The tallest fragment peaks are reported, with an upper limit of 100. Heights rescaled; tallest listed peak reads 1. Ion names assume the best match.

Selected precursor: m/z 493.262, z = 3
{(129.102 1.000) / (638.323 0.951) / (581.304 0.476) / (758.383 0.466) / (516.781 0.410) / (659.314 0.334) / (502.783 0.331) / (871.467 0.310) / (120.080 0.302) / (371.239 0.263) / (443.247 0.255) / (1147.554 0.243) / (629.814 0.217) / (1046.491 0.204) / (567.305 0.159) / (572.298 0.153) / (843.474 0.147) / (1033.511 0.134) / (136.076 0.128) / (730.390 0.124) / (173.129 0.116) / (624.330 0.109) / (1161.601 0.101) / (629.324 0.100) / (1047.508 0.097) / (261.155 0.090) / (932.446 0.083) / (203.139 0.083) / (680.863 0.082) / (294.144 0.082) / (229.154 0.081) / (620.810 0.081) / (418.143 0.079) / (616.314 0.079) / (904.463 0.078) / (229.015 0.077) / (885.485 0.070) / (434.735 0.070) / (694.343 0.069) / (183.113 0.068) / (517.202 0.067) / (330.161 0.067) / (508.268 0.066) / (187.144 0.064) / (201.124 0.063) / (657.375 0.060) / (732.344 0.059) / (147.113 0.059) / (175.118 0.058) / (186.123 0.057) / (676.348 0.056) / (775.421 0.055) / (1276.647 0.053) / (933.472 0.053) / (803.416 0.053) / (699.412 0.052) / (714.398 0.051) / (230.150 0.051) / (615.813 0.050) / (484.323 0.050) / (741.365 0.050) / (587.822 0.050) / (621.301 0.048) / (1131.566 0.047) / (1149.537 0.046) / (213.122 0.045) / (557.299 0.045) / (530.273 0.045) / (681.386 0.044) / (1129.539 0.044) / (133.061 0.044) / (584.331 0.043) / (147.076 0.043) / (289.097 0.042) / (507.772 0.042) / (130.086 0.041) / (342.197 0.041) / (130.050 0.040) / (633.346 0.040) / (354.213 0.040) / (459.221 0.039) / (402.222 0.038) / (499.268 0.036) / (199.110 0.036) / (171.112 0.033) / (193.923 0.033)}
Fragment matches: {"y2 +LA": 203.139, "b2 +KT": 230.150, "b8": 885.485, "b8^2": 443.247, "b9^2 +F": 516.781, "b10 +E": 1161.601, "b10^2": 581.304, "b11^2 +N": 638.323, "y8-17^2": 459.221, "y11-18^2": 615.813, "y11-17^2": 616.314, "b2-17": 213.122, "b6-17^2": 342.197, "b8-17^2": 434.735, "b9-18^2": 507.772, "b9-17^2": 508.268, "b10-18^2": 572.298, "b11-18^2": 629.324, "b11-17^2": 629.814, "immonium F": 120.080}
Possible sequences:
* KTSNIRANFENLA, 0.90
Monoisotopic mass: 1476.7685 Da
Explained intensity: 34%
Bond coverage: 5 of 12
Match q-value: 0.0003
Taxon: Homo sapiens
Order not fixed by the main ion series: K1-T2, S3-N8, L12-A13

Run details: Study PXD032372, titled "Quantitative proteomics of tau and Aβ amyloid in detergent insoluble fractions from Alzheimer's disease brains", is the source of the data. The biological source of the sample is Homo sapiens. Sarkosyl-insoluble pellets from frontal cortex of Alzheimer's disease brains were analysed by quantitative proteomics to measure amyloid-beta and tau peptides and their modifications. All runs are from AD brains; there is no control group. The sample: material: frontal cortex; clinical group: Alzheimer's disease. Proteolysis was carried out with Lys-N. Which instrument and fragmentation? Orbitrap Eclipse and HCD.